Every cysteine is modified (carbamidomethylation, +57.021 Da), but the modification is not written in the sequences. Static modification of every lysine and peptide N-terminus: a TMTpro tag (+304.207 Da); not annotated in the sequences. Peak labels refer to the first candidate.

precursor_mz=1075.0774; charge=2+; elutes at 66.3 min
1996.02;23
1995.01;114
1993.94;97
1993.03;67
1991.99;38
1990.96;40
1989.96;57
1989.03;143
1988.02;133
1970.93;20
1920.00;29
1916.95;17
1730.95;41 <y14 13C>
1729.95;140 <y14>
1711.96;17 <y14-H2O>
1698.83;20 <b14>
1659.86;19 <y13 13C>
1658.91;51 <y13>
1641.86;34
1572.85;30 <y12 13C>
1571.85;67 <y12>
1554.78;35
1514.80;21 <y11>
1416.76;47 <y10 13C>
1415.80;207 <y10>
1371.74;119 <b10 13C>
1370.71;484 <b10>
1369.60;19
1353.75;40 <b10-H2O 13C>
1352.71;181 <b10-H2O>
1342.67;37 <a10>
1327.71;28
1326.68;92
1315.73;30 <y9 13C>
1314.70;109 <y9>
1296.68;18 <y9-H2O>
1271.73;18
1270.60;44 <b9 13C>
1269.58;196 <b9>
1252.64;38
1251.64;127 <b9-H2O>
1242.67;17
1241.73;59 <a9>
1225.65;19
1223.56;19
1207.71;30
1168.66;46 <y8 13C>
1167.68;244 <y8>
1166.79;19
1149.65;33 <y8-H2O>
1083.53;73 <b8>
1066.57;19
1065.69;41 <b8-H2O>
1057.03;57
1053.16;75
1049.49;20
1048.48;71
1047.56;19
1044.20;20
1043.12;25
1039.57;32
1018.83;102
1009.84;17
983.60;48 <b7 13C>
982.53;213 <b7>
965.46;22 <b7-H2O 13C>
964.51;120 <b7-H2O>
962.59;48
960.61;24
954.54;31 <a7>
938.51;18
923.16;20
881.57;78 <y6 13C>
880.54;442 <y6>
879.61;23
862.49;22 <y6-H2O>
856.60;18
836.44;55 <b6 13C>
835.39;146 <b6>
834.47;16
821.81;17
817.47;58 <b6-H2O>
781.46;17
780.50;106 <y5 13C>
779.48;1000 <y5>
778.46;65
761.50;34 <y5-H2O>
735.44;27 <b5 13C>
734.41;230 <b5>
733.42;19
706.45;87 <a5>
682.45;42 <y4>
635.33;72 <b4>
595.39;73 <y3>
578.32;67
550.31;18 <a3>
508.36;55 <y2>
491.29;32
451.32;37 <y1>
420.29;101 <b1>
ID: DASGVTFTWTPSSGK 0.99
Modified residues: only the fixed ones; Molecular formula: C84[13C]14H151N19[15N]4O30; Error: +2.5 ppm; Bonds covered: 14 of 14; Organism: Homo sapiens; Measured neutral mass: 2148.140 Da

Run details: The sample material stems from Homo sapiens. Sample details: material: retina (macular punch inferior to fovea); mixed in multiplex: post-mortem interval 12 h and 18 h, 7 donors; fraction: high pH fraction 30% acetonitrile. Protease used: trypsin. Acquired on Orbitrap Eclipse with CID. The fragment scans are low resolution (about ±0.5 m/z).